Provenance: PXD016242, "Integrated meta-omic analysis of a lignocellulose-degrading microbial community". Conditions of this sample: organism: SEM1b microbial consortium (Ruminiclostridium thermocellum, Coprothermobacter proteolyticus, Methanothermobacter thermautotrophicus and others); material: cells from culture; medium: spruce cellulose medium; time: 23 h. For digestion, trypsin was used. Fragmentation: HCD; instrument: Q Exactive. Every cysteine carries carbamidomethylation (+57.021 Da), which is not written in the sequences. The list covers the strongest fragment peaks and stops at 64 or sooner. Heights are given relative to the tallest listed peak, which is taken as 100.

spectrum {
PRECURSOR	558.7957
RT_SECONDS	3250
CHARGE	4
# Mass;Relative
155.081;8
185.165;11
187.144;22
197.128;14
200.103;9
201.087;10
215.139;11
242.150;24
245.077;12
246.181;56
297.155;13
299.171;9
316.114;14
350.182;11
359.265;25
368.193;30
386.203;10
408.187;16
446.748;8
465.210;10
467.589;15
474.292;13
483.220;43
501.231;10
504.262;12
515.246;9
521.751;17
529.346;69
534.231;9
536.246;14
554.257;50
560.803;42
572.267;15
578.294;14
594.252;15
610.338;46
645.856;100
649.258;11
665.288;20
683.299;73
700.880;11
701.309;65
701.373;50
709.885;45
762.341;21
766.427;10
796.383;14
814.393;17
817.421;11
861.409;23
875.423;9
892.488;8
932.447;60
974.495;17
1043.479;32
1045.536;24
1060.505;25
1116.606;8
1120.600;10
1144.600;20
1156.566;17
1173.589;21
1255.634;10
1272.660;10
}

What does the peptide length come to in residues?
The peptide has 20 residues.

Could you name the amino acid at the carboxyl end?
It is lysine (K).

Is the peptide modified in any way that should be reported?
No, there is none to report.

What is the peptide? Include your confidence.
  EGKADAELQAVIDRFDDIVK, 99%

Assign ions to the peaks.
y2: 246.18
y3: 359.27
y4: 474.29
y7: 892.49
y7^2: 446.75
y8^2: 504.26
y9: 1120.60
y9^2: 560.80
y10^2: 610.34
y11^2: 645.86
y12^2: 709.89
y13^2: 766.43
b4: 386.20
b5: 501.23
b6: 572.27
b7: 701.31
b8: 814.39
y12-H2O^2: 700.88
y12-NH3^2: 701.37
b3-H2O: 297.16
b4-H2O: 368.19
b5-H2O: 483.22
b6-H2O: 554.26
b7-H2O: 683.30
b8-H2O: 796.38
internal-QA: 200.10
internal-AE: 201.09
internal-LQ: 242.15
internal-QAV: 299.17
internal-DAE: 316.11
internal-DRFD: 534.23

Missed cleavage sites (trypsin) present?
2: after K3 and R14.

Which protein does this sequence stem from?
Aspartokinase (Cthe_1375, A3DF78, Acetivibrio thermocellus), residues 62 to 81.

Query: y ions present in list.
y2, y3, y4, y7, y8, y9, y10, y11, y12 and y13.

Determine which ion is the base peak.
For m/z 645.856, the assignment is y11^2: the last 11 residues (AVIDRFDDIVK), charge 2+.